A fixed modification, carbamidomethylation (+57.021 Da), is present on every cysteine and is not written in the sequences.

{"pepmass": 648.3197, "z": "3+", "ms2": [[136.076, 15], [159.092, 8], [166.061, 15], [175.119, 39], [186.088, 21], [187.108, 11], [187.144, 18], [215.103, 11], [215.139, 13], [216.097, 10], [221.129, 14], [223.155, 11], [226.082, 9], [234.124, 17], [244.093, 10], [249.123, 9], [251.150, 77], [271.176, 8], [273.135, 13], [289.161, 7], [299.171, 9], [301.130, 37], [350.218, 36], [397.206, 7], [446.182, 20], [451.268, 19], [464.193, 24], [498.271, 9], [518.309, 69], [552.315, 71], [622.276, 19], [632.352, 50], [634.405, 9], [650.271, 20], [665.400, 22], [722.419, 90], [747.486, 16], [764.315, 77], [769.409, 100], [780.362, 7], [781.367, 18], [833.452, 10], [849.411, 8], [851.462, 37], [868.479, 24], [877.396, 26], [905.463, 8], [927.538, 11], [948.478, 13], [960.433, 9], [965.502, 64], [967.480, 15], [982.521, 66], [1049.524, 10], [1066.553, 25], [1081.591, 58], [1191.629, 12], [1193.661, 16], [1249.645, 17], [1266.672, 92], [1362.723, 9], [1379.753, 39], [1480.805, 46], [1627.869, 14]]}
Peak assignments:
722.419  y6
764.315  b5
552.315  y4
965.502  y8
175.119  y1
301.130  b2
851.462  y7
877.396  b6
1066.553  y9
464.193  b3
665.400  y5
650.271  b4
446.182  b3-H2O
622.276  a4
451.268  y3
136.076  imm. Y
948.478  y8-NH3
273.135  a2
833.452  y7-H2O
1049.524  y9-NH3
960.433  b7-H2O
271.176  y2-NH3
159.092  imm. W
Best hit: HYYWNLTNEGITYLR
Reliability: 99%
Modified residues: none; Formula: C91H127N23O25; Monoisotopic mass: 1941.9373 Da; Precursor mass error: -0.0 ppm; Share of listed intensity explained: 40%; Bonds covered: 12 of 14; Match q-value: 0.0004; Taxon: Nematostella vectensis; Precursor neutral mass: 1941.937 Da

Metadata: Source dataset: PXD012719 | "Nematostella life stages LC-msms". The origin of the sample is Nematostella vectensis. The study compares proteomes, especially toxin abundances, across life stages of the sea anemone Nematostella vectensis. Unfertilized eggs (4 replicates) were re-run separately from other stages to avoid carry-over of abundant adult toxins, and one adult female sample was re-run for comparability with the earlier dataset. The proteins had been digested by trypsin. Measurements were performed with Q Exactive as the instrument. Fragment peaks have been charge-reduced to 1+ wherever their charge could be determined.